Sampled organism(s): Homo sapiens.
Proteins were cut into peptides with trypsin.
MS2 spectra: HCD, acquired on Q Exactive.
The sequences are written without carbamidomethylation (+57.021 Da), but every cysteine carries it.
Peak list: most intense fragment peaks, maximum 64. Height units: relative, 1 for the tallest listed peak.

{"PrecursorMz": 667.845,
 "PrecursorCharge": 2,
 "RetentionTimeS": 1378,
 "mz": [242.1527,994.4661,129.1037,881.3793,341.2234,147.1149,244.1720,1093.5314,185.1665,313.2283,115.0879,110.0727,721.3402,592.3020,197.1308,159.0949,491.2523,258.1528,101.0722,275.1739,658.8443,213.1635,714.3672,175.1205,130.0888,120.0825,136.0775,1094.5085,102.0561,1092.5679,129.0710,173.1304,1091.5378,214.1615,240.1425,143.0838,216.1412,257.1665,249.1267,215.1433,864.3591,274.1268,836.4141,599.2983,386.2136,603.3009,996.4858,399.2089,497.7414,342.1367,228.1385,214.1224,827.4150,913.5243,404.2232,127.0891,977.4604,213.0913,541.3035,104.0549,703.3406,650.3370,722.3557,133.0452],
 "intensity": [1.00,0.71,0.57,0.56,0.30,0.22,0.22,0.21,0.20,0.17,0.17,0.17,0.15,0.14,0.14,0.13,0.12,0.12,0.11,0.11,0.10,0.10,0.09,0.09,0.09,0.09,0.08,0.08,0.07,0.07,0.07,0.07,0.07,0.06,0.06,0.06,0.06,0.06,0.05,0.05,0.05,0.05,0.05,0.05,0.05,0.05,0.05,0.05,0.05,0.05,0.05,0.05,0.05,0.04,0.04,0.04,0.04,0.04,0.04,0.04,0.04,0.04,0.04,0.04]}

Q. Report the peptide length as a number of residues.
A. The peptide has 12 residues.

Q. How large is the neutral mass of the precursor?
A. It comes to 1333.675 Da, via (m/z − 1.00728) × 2.

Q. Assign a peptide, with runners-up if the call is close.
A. {"GALVICETSEQK": "99%"}

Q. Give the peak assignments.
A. 147.1149 -> y1 | 275.1739 -> y2 | 404.2232 -> y3 | 491.2523 -> y4 | 592.3020 -> y5 | 721.3402 -> y6 | 881.3793 -> y7 | 994.4661 -> y8 | 497.7414 -> y8^2 | 1093.5314 -> y9 | 242.1527 -> b3 | 341.2234 -> b4 | 129.1037 -> y1-18 | 130.0888 -> y1-17 | 257.1665 -> y2-18 | 386.2136 -> y3-18 | 703.3406 -> y6-18 | 864.3591 -> y7-17 | 101.0722 -> a2 | 313.2283 -> a4 | 658.8443 -> parent-18^2 | 185.1665 -> internal-LV-28 | 213.1635 -> internal-LV | 274.1268 -> internal-IC | 102.0561 -> imm(E) | 133.0452 -> imm(C(cam))

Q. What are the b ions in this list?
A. b3 and b4.

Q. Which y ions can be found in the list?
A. y1, y2, y3, y4, y5, y6, y7, y8 and y9.

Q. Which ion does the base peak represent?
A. m/z: 242.1527 | Ion: b3 | Description: the first 3 residues (GAL), charge 1+

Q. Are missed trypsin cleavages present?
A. Zero missed sites.